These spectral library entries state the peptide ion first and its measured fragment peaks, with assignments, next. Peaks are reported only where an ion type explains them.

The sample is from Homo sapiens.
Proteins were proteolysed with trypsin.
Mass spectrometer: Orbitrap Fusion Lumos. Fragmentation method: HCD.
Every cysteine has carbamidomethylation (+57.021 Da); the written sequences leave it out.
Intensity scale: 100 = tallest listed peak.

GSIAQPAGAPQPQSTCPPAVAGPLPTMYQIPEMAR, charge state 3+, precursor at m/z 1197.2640
155.081 : 6 (int. GP)
175.118 : 8 (y1)
181.097 : 5 (int. PT-H2O)
183.149 : 8 (int. PL-CO)
199.107 : 6 (int. PT)
211.144 : 4 (int. PL)
226.118 : 23 (int. QP)
240.134 : 13 (b3-H2O)
246.156 : 4 (y2)
258.144 : 9 (b3)
266.150 : 21 (int. PPA)
268.165 : 5 (int. PAV)
297.155 : 11 (int. AQP)
313.150 : 5 (int. PQS)
329.181 : 15 (b4)
354.177 : 4 (int. QPQ)
365.218 : 26 (int. PPAV)
377.196 : 9 (y3)
426.181 : 4 (int. CPPA)
436.255 : 19 (int. PPAVA)
439.230 : 8 (b5-H2O)
451.229 : 7 (int. PQPQ)
457.241 : 12 (b5)
493.277 : 7 (int. PPAVAG)
522.267 : 16 (int. PAGAPQ)
536.280 : 6 (b6-H2O)
554.292 : 6 (b6)
574.228 : 4 (int. PQSTC)
586.265 : 5 (y5-NH3)
603.292 : 100 (y5)
621.271 : 7 (int. PTMYQ)
625.330 : 9 (b7)
668.823 : 26 (y11^2+)
682.352 : 4 (b8)
716.375 : 17 (y6)
734.354 : 7 (int. PTMYQI)
735.376 : 13 (b9-H2O)
753.389 : 30 (b9)
773.893 : 5 (y13^2+)
774.393 : 5 (y13^2+ isotope)
844.434 : 18 (y7)
978.498 : 19 (b11)
1007.497 : 30 (y8)
1020.026 : 39 (y19^2+)
1020.528 : 71 (y19^2+ isotope)
1138.537 : 16 (y9)
1203.613 : 4 (b13)
1239.582 : 7 (y10)
1306.637 : 4 (y24^2+)
1307.136 : 9 (y24^2+ isotope)
1336.638 : 95 (y11)
1391.687 : 6 (b15)
1449.717 : 4 (y12)
1533.716 : 4 (b16-H2O)
1534.711 : 6 (b16-H2O isotope)
1546.775 : 37 (y13)
1547.777 : 42 (y13 isotope)
1551.722 : 17 (b16)
1552.724 : 23 (b16 isotope)
1603.796 : 41 (y14)
1604.799 : 45 (y14 isotope)
1674.834 : 36 (y15)
1675.835 : 45 (y15 isotope)
1773.903 : 8 (y16)
1941.996 : 4 (y18)
Estimated confidence: almost certain